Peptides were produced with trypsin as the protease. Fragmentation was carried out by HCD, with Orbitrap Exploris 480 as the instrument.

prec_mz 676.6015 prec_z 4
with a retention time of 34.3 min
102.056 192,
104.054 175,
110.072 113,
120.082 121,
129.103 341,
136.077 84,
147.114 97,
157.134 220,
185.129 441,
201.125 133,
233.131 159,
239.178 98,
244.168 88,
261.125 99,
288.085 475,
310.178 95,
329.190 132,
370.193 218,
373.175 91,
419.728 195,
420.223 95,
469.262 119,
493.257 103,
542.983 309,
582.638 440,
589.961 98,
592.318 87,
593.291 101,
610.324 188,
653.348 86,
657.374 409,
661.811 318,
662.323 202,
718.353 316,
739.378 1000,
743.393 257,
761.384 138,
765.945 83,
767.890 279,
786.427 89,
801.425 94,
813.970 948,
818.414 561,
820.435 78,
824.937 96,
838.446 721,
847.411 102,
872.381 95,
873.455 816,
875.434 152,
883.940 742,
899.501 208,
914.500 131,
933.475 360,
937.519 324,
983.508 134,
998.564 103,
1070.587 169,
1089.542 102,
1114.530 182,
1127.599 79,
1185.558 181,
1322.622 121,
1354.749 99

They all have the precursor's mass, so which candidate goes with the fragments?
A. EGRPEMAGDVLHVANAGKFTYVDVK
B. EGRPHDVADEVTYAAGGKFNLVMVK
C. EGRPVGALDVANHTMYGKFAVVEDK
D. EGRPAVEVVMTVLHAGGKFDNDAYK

D, i.e. EGRPAVEVVMTVLHAGGKFDNDAYK.

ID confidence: 99%
Fragment matches: 102.056 is a1, 104.054 is immonium M, 110.072 is immonium H, 120.082 is immonium F, 129.103 is y1-H2O, 136.077 is immonium Y, 147.114 is y1, 201.125 is internal TV, 310.178 is y2, 370.193 is b7^2+, 419.728 is b8^2+, 469.262 is b9^2+, 493.257 is b5-H2O, 592.318 is b6-H2O, 593.291 is y11^2+, 610.324 is b6, 661.811 is y12^2+, 718.353 is y13^2+, 739.378 is b7, 767.890 is y14^2+, 786.427 is b15-H2O^2+, 818.414 is y15^2+, 820.435 is b8-H2O, 838.446 is b8, 872.381 is y7, 875.434 is y16-NH3^2+, 883.940 is y16^2+, 933.475 is y17^2+, 937.519 is b9, 1114.530 is y10, 1185.558 is y11, 1322.622 is y12